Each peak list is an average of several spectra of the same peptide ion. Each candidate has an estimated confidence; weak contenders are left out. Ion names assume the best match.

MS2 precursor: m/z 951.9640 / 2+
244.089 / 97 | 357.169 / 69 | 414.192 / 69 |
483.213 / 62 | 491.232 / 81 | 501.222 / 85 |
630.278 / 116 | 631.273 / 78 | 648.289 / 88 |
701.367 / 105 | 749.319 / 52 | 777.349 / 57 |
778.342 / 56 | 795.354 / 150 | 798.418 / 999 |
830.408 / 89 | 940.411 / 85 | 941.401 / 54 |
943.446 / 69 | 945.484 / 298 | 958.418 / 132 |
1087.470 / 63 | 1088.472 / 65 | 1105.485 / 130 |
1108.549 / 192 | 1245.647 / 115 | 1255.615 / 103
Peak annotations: y4 (491.232); y6 (701.367); y7 (798.418); y8 (945.484); y9 (1108.549); y10 (1255.615); y14^2 (830.408); b2 (244.089); b3 (357.169); b4 (414.192); b5 (501.222); b6 (648.289); b7 (795.354); b8 (958.418); b9 (1105.485); b5-H2O (483.213); b6-H2O (630.278); b7-H2O (777.349); b8-H2O (940.411); b9-H2O (1087.470); b6-H2O isotope (631.273); b7-H2O isotope (778.342); b8-H2O isotope (941.401); b9-H2O isotope (1088.472)
Suggested sequence: DQIGSFFYFPPLGMQR
Conf.: almost certain
Alternatives: none close
Mods: none | Molecular formula: C90H127N21O23S | Monoisotopic mass: 1901.9134 Da | Matched intensity: 93% | Cleavages seen: 10 of 15

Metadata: The sample originates from Zea mays. Fragmentation type: CID.